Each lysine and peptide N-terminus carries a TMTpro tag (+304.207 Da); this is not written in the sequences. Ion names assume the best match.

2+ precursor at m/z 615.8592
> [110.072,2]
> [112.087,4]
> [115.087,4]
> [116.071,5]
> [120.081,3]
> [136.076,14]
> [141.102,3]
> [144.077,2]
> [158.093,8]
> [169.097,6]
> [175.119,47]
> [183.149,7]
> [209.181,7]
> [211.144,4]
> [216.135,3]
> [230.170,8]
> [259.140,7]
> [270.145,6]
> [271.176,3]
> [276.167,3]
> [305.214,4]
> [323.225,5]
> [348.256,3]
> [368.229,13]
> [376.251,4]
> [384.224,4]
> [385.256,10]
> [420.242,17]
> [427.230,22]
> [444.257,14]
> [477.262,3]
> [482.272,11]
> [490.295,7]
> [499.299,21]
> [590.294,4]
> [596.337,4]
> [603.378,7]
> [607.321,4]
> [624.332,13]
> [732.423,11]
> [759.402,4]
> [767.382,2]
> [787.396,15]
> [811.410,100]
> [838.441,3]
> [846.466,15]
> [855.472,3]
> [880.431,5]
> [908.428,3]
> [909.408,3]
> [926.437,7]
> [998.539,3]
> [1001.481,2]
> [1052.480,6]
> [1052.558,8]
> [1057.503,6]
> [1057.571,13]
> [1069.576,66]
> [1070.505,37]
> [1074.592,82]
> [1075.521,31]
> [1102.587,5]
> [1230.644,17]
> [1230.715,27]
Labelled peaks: 175.119 [y1+], 385.256 [y3+], 499.299 [y4+], 855.472 [y7+], 376.251 [b1+], 490.295 [b2+], 603.378 [b3+], 732.423 [b4+], 846.466 [b5+], 158.093 [y1-NH3+], 271.176 [y2-NH3+], 368.229 [y3-NH3+], 482.272 [y4-NH3+], 838.441 [y7-NH3+], 348.256 [a1+], 1230.715 [precursor+], 112.087 [imm R-NH3], 305.214 [whole tag]
Potential peptides: {"ANLENPIR": "99%"}
Modifications: only the fixed ones
Monoisotopic mass: 1229.7053 Da
Error: -1.2 ppm
Protein: Pyruvate dehydrogenase protein X component, mitochondrial (PDHX, O00330)
Organism: Homo sapiens
Residues the ladder does not order: P6-I7

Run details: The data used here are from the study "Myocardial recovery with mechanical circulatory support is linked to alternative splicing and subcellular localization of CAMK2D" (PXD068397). The sample under study is from Homo sapiens. Peptides were generated by digestion with trypsin. The mass spectrometer was Q Exactive HF-X. Processing: isotope clusters collapsed and converted to charge 1; other peaks left as measured.